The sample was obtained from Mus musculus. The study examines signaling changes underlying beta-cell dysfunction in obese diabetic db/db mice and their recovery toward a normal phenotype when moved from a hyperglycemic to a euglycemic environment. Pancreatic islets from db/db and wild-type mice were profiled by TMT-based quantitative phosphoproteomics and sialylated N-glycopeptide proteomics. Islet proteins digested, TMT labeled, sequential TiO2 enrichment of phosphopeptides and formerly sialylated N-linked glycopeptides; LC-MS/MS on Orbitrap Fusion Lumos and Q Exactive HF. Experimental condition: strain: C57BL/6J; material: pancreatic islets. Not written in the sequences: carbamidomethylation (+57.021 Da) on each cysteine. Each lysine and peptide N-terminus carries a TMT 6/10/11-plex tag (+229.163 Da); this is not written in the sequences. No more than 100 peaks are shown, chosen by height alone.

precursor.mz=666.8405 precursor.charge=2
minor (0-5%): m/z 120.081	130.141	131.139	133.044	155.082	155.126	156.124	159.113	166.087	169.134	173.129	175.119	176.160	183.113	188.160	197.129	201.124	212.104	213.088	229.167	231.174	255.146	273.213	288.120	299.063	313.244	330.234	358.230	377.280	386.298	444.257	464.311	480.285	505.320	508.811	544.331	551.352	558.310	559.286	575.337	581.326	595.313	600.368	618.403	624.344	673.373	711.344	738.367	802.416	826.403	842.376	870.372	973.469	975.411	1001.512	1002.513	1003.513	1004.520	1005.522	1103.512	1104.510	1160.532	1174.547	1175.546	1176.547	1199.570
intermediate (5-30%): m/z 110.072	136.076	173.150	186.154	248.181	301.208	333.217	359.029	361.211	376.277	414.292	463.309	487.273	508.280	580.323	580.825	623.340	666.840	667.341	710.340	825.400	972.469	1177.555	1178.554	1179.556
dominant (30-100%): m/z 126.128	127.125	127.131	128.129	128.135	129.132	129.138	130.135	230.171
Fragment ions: 120.08 (F immonium); 126.13 (tag reporter); 127.13 (tag reporter); 127.13 (tag reporter); 128.13 (tag reporter); 128.14 (tag reporter); 129.13 (tag reporter); 129.14 (tag reporter); 130.14 (tag reporter); 130.14 (tag reporter); 131.14 (tag reporter); 133.04 (C(cam) immonium); 230.17 (tag ion); 231.17 (tag ion isotope); 333.22 (a1); 361.21 (b1); 376.28 (y1); 377.28 (y1 isotope); 463.31 (y2); 464.31 (y2 isotope); 480.29 (a2); 508.28 (b2); 595.31 (b3); 623.34 (y3); 624.34 (y3 isotope); 666.84 (precursor^2); 667.34 (precursor^2 isotope); 710.34 (b4); 711.34 (b4 isotope); 738.37 (y4); 825.40 (y5); 826.40 (y5 isotope); 842.38 (a5); 870.37 (b5); 972.47 (y6); 973.47 (y6 isotope)
Sequence: MFSN[Deamidated]CSK [99%]
Chemical formula: C51[13C]8H95N11[15N]2O17S2 | Explained intensity: 73% | Source protein: Disintegrin and metalloproteinase domain-containing protein 17 (Adam17, Q9Z0F8) | Observed mass: 1331.666 Da | Stretches of unproven order: none